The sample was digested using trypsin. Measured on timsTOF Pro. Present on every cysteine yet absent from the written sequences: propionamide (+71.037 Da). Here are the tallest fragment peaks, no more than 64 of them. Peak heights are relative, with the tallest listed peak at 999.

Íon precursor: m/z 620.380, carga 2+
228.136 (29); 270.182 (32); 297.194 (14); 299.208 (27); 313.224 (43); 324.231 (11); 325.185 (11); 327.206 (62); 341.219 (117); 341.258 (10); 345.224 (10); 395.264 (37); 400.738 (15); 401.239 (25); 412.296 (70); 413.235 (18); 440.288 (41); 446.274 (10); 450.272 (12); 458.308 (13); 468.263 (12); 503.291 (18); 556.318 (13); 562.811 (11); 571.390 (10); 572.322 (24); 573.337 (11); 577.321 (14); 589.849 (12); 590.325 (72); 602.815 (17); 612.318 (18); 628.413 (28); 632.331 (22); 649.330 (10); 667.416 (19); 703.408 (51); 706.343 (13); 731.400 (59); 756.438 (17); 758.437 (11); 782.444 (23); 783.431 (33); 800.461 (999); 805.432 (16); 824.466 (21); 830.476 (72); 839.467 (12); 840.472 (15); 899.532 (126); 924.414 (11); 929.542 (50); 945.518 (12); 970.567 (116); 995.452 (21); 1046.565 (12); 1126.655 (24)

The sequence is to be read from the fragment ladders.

With m/z 620.380 and charge 2+, the precursor has a neutral mass of 1238.745 Da.

In the y series, reading runs from the C-terminus and begins at water plus a proton (19.018):
y 345.224: +326.206 = a gap (residues unknown)
y 446.274: +101.050 = T
y 503.291: +57.017 = G
y 590.325: +87.034 = S
y 703.408: +113.083 = L/I
y 800.461: +97.053 = P
y 899.532: +99.071 = V
y 970.567: +71.035 = A
y 1126.655: +156.088 = a gap, perhaps R, or G + V
Mass difference, last y ion to MH+: 113.10 = L/I

b ladder as read from the N-terminus, with a proton (1.007) as the base:
b 270.182: +269.175 = a gap, perhaps L/I + R
b 341.219: +71.037 = A
b 440.288: +99.069 = V

Partial sequence: L[156.088]AVPLSGT[326.206]. L = Leu or Ile.

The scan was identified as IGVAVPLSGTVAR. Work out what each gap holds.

The gap of 156.088 is GV, calculated 156.090.
The gap of 326.206 is VAR, calculated 326.207.
Its calculated mass is 1238.735 Da, and the precursor gives 1238.745.

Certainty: 99%
Peak labels:
ion	m/z
y8	800.46
y9	899.53
b4	341.22
y10	970.57
y6	590.33
y7	703.41
a4	313.22
b5	440.29
y8-NH3	783.43
b3	270.18
int(GVA)	228.14
y12	1126.66
y6-H2O	572.32
y8-H2O	782.44
y5	503.29
y8++	400.74
y9++	450.27
y3	345.22
y4	446.27